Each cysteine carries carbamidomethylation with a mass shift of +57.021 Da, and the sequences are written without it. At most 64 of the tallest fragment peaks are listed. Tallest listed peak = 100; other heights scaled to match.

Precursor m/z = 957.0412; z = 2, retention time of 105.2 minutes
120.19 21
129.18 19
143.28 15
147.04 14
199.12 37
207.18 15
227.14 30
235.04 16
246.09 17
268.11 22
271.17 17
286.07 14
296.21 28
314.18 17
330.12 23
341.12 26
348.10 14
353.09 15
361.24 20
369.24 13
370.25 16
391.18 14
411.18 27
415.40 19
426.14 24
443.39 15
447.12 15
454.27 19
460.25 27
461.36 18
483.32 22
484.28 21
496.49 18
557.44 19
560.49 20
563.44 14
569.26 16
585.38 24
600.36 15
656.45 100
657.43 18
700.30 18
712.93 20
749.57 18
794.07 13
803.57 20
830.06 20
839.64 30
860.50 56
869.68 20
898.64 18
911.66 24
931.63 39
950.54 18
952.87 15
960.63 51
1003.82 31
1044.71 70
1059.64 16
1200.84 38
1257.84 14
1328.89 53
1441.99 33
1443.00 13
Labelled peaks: {"y3+ +DVK": 361.24, "y4+ +V": 460.25, "y6+ +PV": 656.45, "y7+ +F": 803.57, "y8+ +G": 860.50, "y9+ +A": 931.63, "y10+ +L": 1044.71, "y12+ +GV": 1200.84, "y14+ +GA": 1328.89, "y15+ +L": 1441.99, "b6+": 585.38, "b10+": 869.68, "b14+": 1257.84, "y1-H2O+": 129.18, "y4-NH3+": 443.39, "b5-H2O+": 454.27, "a2+": 143.28, "a6+": 557.44, "immonium F": 120.19, "y6+ isotope": 657.43, "y15+ isotope": 1443.00}
Best hit: GLN[Deamidated]SVLGAGVLAGFPVVDVK
Estimated confidence: 95%
Modified residues: deamidation on N3 | Error: +0.5 ppm | Bonds covered: 10 of 19 | Measured neutral mass: 1912.068 Da | Order taken from the database: G1-V5, G7-A8, G9-V10, P15-V16, D18-K20

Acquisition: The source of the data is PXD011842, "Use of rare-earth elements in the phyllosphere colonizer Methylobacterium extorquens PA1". Sample species: Methylorubrum extorquens PA1. Recorded for this sample: strain: PA1; material: bacterial cells. The peptides come from proteins digested with trypsin. MS2 spectra: HCD, acquired on Orbitrap Fusion. Fragment masses are of low resolution, good to about 0.5 m/z.